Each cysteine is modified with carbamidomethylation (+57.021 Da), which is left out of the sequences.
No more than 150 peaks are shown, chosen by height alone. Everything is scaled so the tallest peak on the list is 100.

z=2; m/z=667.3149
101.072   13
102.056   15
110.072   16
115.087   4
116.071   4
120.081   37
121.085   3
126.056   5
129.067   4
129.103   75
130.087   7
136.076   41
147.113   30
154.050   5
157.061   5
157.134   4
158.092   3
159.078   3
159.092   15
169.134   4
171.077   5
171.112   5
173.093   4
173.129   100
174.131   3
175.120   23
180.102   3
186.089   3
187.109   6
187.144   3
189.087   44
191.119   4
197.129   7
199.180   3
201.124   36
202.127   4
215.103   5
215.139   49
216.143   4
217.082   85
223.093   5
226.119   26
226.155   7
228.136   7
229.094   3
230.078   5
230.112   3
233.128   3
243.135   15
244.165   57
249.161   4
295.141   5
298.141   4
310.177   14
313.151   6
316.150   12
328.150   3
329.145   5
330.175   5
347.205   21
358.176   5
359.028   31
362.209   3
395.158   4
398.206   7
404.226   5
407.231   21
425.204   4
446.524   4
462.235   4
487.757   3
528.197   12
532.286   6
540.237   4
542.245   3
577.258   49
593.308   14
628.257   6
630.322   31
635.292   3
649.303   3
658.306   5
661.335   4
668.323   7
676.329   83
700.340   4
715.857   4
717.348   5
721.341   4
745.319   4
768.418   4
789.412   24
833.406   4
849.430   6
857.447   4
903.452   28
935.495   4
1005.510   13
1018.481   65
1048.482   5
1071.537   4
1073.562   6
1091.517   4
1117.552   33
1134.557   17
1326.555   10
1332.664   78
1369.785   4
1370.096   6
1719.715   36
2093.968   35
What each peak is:
y1 +R 175.12
y3 +AT 347.21
y4 +D 462.24
y5 +S[Formyl] 577.26
y6 +V 676.33
y7 +L 789.41
y8 +N 903.45
y9 +D 1018.48
y10 +V 1117.55
b2 +SE 217.08
b3 +V 316.15
b6 +DNL 658.31
y1-NH3 158.09
y3-NH3 330.18
b3-H2O 298.14
b5-NH3 528.20
a2 189.09
internal VDN 329.15
E immonium 102.06
Peptide call: SEVDNLVS[Formyl]DATR, 0.90
Explained intensity: 32%
Cleavages seen: 9 of 11
Source protein: t-SNARE coiled-coil homology domain-containing protein (SMACR_07823, A0A8S8ZLB6)
Residues: 134-145
Organism: Sordaria macrospora
Neutral mass: 1332.615 Da

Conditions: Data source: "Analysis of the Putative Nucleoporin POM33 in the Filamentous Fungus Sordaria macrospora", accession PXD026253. Sample organism: Sordaria macrospora. The sample: material: mycelium; medium: biomalt maize medium (BMM), liquid; time: 3 days growth; extract: anti-TagRFP-T pulldown, in-gel tryptic digest. The proteins underwent trypsin digestion. Measurements were performed with Q Exactive HF as the instrument. Processing: isotope clusters collapsed and converted to charge 1; other peaks left as measured.